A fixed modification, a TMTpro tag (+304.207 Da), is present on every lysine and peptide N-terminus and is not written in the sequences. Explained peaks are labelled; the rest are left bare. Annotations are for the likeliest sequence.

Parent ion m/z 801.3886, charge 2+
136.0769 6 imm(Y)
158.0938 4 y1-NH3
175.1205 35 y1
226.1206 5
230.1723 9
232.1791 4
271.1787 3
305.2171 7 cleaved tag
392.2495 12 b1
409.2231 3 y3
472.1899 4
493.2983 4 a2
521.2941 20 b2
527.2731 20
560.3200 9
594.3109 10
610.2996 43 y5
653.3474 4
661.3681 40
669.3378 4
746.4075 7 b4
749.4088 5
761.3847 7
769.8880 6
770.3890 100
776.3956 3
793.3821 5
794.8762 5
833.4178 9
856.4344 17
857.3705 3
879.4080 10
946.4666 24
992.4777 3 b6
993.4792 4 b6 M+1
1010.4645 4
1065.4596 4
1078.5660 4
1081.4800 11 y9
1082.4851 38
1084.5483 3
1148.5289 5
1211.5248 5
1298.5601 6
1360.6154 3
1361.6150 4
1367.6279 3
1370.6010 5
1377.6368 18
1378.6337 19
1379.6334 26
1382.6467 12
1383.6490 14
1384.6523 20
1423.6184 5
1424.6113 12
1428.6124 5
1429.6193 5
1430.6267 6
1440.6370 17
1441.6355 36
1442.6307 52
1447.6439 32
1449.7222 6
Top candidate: SEPQMDSNYAR
Assignment confidence: high, 99%
Competing matches: none
PTMs: only the fixed ones; Calculated monoisotopic mass: 1600.7476 Da; Error: +9.4 ppm; Intensity explained: 19%; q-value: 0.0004; From protein: Myocardin-related transcription factor B (Mrtfb, P59759); Location: 307-317; Neutral mass: 1600.763 Da; Residues whose order the peaks leave open: P3-Q4, M5-D6, S7-N8, Y9-A10

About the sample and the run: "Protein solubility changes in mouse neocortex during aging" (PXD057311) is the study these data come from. Organism(s): Mus musculus. The study examines how protein solubility changes in mouse neocortex during aging, profiling the insoluble proteome (insolubilome) as a readout of proteostasis. Neocortex tissue fractions from mice of different ages were labelled with 18-plex TMT, pooled and fractionated, so every run contains all conditions. The sample: run type: fraction series; material: neocortex; fraction: basic pH fraction 30. Digestion: trypsin. Tandem mass spectra were obtained on Orbitrap Exploris 480 by means of HCD fragmentation.